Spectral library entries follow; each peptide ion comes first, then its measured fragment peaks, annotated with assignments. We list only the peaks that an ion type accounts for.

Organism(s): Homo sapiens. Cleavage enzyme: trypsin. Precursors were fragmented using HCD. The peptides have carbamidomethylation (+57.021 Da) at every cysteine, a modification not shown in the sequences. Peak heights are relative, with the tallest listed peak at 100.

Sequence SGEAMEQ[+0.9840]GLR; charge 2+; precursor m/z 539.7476
117.067[19][a(2)] 145.062[47][b(2)] 158.094[1][y(1)-NH3] 159.078[4][int(GE-CO)] 173.094[2][int(EA-CO)] 175.092[2][int(AM-CO)]
175.120[17][y(1)] 183.078[2][int(EA-H2O)] 187.073[21][int(GE)] 201.088[25][int(EA)] 203.087[2][int(AM)] 246.111[9][a(3)]
256.095[9][b(3)-H2O] 258.110[12][int(GEA)] 261.091[5][int(ME)] 274.105[63][b(3)] 327.132[5][b(4)-H2O] 345.142[24][b(4)]
345.226[35][y(3)] 456.260[4][y(4)-H2O] 458.174[3][b(5)-H2O] 474.269[20][y(4)] 476.182[3][b(5)] 585.300[4][y(5)-H2O]
603.313[67][y(5)] 734.357[79][y(6)] 805.393[100][y(7)] 934.431[17][y(8)]
Posterior probability: 99%

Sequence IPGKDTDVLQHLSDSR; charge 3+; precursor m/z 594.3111
101.071[6][imm. Q] 110.072[29][imm. H] 155.081[5][int(PG)] 175.119[11][y(1)] 183.149[10][a(2)] 186.123[6][int(GK)]
211.144[5][b(2)] 217.081[5][int(DT)] 223.155[5][int(HL-CO)] 251.150[12][int(HL)] 262.151[100][y(2)] 283.176[11][int(PGK)]
332.108[9][int(DTD)] 357.679[16][y(6)++] 398.204[5][int(PGKD)] 412.703[5][y(7)-H2O++] 413.197[6][y(7)-NH3++] 464.210[23][y(4)]
524.264[6][y(14)+++] 527.786[7][y(9)++] 556.616[65][y(15)+++] 577.294[30][y(5)] 602.817[7][b(11)++] 614.276[8][int(PGKDTD)]
635.821[10][y(11)++] 693.335[12][y(12)++] 714.352[37][y(6)] 727.361[5][b(7)] 757.383[6][y(13)++] 785.894[24][y(14)++]
825.389[6][y(7)-NH3] 826.427[13][b(8)] 834.422[14][y(15)++] 842.409[15][y(7)] 955.493[13][y(8)]
Posterior probability: 99%

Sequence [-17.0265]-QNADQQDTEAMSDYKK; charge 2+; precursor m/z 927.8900
101.071[10][imm. Q] 129.102[100][y(1)-H2O] 130.087[12][y(1)-NH3] 136.076[10][imm. Y] 147.113[38][y(1)] 226.082[16][b(2)]
269.123[14][a(3)] 275.207[15][y(2)] 297.118[40][b(3)] 412.145[61][b(4)] 429.174[12][int(NADQ)] 438.271[44][y(3)]
540.205[36][b(5)] 553.298[9][y(4)] 640.333[54][y(5)] 668.265[13][b(6)] 713.315[15][y(12)-H2O++] 713.810[51][y(12)-NH3++]
771.365[36][y(6)] 842.398[49][y(7)] 954.433[15][y(8)-NH3] 971.449[17][y(8)] 1072.485[29][y(9)] 1187.509[40][y(10)]
1298.536[15][y(11)-NH3]
Posterior probability: 99%

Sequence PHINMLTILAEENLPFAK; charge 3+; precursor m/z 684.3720
147.113[14][y(1)] 157.133[3][int(LA-CO)] 173.092[7][int(AE-CO)] 185.129[8][int(LA)] 187.144[6][int(LT-CO)] 197.129[5][int(LT-H2O)]
199.181[7][int(IL-CO)] 200.140[5][y(2)-H2O] 201.087[13][int(AE)] 215.140[8][int(LT)] 217.133[6][int(PF-CO)] 218.151[14][y(2)]
227.175[7][int(IL)] 235.119[12][b(2)] 245.128[6][int(PF)] 259.093[3][int(EE)] 316.164[13][int(PFA)] 348.203[7][b(3)]
365.218[6][y(3)] 373.135[6][int(EEN)] 395.206[20][b(7)-H2O++] 404.213[17][b(7)++] 451.749[25][b(8)-H2O++] 460.756[9][b(8)++]
462.271[100][y(4)] 517.299[14][b(9)++] 575.356[11][y(5)] 593.284[13][b(5)] 689.400[22][y(6)] 706.369[19][b(6)]
789.408[59][b(7)-H2O] 807.419[47][b(7)] 818.442[35][y(7)] 902.492[31][b(8)-H2O] 920.503[56][b(8)] 929.470[6][y(8)-H2O]
930.463[7][y(8)-NH3] 947.484[51][y(8)] 1000.503[3][y(9)-H2O] 1001.498[5][y(9)-NH3] 1018.521[70][y(9)] 1033.591[19][b(9)]
1104.620[7][b(10)] 1131.608[25][y(10)]
Posterior probability: 99%